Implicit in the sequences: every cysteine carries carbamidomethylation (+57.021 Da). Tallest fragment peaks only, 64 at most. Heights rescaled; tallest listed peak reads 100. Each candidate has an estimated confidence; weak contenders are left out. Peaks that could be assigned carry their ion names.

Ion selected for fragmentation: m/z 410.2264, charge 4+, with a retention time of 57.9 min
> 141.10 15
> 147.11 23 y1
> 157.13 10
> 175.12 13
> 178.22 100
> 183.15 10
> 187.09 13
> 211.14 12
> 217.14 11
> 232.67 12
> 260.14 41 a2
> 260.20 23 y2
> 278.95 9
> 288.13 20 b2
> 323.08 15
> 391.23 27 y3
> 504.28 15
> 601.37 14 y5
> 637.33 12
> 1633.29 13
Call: TWQK(+114.04)IHEPIMLK
Confidence in the match: fairly confident, 90%
Modified residues: a diglycine remnant of ubiquitin on K4
Formula: C75H120N20O19S
Calculated mass: 1636.8759 Da
Share of listed intensity explained: 36%
Backbone bonds with an ion: 5 of 11
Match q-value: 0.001

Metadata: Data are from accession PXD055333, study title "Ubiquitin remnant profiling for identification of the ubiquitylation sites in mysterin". Sample species: Homo sapiens. Sample conditions: strain: HEK293T; material: cells; genotype: mysterin RING finger mutant (H4014N) overexpression; extract: K-ε-GG ubiquitin remnant peptide enrichment. Enzyme: trypsin. The instrument was Orbitrap Fusion Lumos, and the fragmentation method was HCD.